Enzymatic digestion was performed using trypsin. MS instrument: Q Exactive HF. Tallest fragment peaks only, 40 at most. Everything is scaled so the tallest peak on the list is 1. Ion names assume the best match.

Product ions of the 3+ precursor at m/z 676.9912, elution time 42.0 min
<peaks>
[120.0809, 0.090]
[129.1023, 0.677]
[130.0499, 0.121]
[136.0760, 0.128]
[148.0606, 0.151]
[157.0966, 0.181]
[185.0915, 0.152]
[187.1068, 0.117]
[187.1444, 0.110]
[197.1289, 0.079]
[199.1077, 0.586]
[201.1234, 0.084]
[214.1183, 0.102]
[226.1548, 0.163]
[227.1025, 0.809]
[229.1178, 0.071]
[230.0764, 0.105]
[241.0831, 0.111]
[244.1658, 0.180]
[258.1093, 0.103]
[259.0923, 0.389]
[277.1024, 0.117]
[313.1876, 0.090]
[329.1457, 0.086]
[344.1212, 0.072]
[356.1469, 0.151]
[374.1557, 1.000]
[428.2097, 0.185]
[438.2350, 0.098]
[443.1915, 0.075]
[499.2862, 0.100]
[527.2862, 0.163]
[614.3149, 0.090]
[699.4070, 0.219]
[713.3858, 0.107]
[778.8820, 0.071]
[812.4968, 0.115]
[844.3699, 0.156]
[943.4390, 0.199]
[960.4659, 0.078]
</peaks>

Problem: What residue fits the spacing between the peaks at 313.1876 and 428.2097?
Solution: The gap equals 115.0221 and corresponds to aspartate (D), which has a residue mass of 115.0269.

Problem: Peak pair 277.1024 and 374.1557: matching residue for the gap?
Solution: The distance between the peaks is 97.0533, which fits the residue mass of proline (P), 97.0528.

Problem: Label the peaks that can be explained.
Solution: 130.05 = y1-H2O | 148.06 = y1 | 157.10 = b3++ | 185.09 = b2 | 187.11 = internal-VS | 197.13 = internal-VP | 199.11 = internal-PE-CO | 201.12 = internal-ID-CO | 226.15 = internal-PK | 227.10 = internal-PE | 229.12 = internal-ID | 258.11 = internal-AGE | 259.09 = y2-H2O | 277.10 = y2 | 313.19 = b3 | 356.15 = y3-H2O | 374.16 = y3 | 428.21 = b4 | 499.29 = a5 | 527.29 = b5 | 614.31 = b6 | 778.88 = b15++ | 844.37 = b8 | 943.44 = b9

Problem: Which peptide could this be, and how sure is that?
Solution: SPKDVSDDVKAGEIDVPEE, very high, 99%

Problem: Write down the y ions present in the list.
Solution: y1, y2 and y3.

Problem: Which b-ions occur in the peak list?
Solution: b2, b3, b4, b5, b6, b8, b9 and b15.

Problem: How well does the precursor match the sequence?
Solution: Expected m/z 676.9918; deviation -0.9 ppm.

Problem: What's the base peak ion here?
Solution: The ion y3 accounts for m/z 374.1557: the last 3 residues (PEE), charge 1+.